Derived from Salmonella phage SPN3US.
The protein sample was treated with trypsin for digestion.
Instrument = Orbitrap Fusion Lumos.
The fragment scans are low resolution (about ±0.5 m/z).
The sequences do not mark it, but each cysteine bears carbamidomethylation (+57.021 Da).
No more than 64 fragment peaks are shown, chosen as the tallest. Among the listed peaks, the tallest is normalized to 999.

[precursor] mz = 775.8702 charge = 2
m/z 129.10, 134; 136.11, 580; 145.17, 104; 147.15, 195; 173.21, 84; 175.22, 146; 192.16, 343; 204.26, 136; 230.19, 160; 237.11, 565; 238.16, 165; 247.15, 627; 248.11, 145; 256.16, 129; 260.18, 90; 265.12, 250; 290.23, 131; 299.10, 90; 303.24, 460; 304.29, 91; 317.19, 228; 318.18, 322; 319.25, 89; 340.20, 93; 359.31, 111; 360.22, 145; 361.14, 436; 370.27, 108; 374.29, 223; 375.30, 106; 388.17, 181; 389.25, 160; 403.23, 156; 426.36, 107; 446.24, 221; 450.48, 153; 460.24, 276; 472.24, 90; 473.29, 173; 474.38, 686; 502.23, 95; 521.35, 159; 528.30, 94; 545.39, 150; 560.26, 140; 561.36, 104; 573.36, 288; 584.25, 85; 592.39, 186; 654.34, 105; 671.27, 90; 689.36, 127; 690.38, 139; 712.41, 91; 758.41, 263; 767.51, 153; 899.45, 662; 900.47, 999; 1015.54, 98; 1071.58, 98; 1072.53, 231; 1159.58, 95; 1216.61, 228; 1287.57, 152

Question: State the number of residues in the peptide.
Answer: Residue count: 15.

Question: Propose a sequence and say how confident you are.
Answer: YTAGSGDPLENEAVK
Confidence: very strong

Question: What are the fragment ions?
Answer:
y1-H2O+ 129.10
y1+ 147.15
a2+ 237.11
b2-H2O+ 247.15
b2+ 265.12
y3-H2O+ 299.10
y3+ 317.19
b3-H2O+ 318.18
y4+ 446.24
y8++ 450.48
y5+ 560.26
y6+ 689.36
y8+ 899.45
y10+ 1071.58
b13-H2O+ 1287.57

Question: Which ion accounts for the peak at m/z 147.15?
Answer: The annotation at m/z 147.15 is y1+, which stands for the last residue (K), charge 1+.

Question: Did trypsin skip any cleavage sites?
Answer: None were missed.